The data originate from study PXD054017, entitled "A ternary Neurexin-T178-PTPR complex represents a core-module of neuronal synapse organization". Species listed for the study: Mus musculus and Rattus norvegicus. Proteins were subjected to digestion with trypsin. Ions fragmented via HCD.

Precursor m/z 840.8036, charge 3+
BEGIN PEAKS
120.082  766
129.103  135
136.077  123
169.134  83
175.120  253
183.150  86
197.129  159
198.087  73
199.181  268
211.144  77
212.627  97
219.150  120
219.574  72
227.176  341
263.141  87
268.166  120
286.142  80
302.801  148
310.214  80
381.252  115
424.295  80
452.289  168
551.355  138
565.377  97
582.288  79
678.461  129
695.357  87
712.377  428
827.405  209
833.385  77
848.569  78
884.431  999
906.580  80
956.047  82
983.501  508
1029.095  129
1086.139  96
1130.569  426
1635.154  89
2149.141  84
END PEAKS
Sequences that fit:
1. LLAPVALAVGIDGSLFVGDFNYIR - 90%
Modifications: none
Share of listed intensity explained: 76%
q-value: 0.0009
Precursor neutral mass: 2519.389 Da
Residues the ladder does not order: A3-A6, A8-V9, G10-L15, F20-I23
Peak assignments:
BEGIN PEAKS
120.082  766 <immonium F>
129.103  135 <?>
136.077  123 <immonium Y>
169.134  83 <int(PV-28)>
175.120  253 <y1>
183.150  86 <?>
197.129  159 <int(PV)>
198.087  73 <?>
199.181  268 <a2>
211.144  77 <?>
212.627  97 <?>
219.150  120 <?>
219.574  72 <?>
227.176  341 <b2>
263.141  87 <?>
268.166  120 <int(APV)>
286.142  80 <int(GID)>
302.801  148 <?>
310.214  80 <?>
381.252  115 <int(LAPV)>
424.295  80 <?>
452.289  168 <int(PVALA)>
551.355  138 <int(PVALAV)>
565.377  97 <b6>
582.288  79 <?>
678.461  129 <b7>
695.357  87 <y5-17>
712.377  428 <y5>
827.405  209 <y6>
833.385  77 <?>
848.569  78 <b9>
884.431  999 <y7>
906.580  80 <?>
956.047  82 <?>
983.501  508 <y8>
1029.095  129 <?>
1086.139  96 <?>
1130.569  426 <y9>
1635.154  89 <?>
2149.141  84 <?>
END PEAKS